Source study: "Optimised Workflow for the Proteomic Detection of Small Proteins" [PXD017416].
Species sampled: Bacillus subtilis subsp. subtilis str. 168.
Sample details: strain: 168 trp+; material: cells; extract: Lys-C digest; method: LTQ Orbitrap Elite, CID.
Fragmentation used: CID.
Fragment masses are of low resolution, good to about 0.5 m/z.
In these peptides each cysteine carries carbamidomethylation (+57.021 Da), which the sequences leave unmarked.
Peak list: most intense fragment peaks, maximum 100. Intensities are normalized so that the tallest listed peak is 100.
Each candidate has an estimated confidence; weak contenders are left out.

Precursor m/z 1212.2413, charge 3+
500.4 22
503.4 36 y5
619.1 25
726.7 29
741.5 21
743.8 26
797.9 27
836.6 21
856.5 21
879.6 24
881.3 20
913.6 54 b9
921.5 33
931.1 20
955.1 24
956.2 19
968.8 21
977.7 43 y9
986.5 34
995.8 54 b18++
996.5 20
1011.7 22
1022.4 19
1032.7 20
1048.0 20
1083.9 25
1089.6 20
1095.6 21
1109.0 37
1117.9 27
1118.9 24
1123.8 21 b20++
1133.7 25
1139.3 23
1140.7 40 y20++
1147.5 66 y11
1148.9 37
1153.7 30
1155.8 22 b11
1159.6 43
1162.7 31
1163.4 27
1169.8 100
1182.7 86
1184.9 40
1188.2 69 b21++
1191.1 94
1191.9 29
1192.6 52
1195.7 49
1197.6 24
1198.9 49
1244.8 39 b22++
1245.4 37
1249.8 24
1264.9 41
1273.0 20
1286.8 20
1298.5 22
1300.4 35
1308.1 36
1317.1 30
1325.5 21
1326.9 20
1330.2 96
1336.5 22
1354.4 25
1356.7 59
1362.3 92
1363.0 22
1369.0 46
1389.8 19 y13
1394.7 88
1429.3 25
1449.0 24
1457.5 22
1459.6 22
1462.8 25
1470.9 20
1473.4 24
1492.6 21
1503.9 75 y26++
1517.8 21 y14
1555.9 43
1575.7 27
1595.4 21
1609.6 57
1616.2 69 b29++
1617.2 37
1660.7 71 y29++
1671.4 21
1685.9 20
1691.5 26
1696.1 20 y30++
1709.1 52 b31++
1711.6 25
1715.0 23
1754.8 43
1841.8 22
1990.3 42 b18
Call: [+43.0058]-SGGAELAQRLEAEGYDWIKQELGIEDETVGQEA - low, 55% / other - low, 45%
Measured neutral mass: 3633.702 Da